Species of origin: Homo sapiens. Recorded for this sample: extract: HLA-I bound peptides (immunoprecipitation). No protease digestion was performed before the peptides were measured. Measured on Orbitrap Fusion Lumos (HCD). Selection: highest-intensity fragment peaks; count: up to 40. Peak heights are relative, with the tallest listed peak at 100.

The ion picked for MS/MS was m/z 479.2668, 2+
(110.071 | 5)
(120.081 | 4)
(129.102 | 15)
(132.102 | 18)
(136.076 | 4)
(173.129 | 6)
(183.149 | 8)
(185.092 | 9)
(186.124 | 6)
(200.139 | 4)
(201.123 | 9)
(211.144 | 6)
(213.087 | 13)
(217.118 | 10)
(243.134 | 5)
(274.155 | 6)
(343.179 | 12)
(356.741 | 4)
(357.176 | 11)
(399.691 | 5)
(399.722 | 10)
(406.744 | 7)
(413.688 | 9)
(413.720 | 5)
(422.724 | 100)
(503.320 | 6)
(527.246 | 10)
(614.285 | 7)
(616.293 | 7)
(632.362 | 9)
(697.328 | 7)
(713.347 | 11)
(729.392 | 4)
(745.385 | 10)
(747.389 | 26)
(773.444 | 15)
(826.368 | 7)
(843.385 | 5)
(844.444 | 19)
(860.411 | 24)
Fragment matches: y1 at 132.102, y6 at 632.362, y7 at 747.389, y8 at 844.444, b2 at 211.144, a2 at 183.149
Sequence: LPDNISSVL (confidence 98%)
Mods: none; Formula: C42H72N10O15; Precursor mass error: +1.2 ppm; Bonds covered: 4 of 8; Protein: UTP--glucose-1-phosphate uridylyltransferase (UGP2, Q16851); Species: Homo sapiens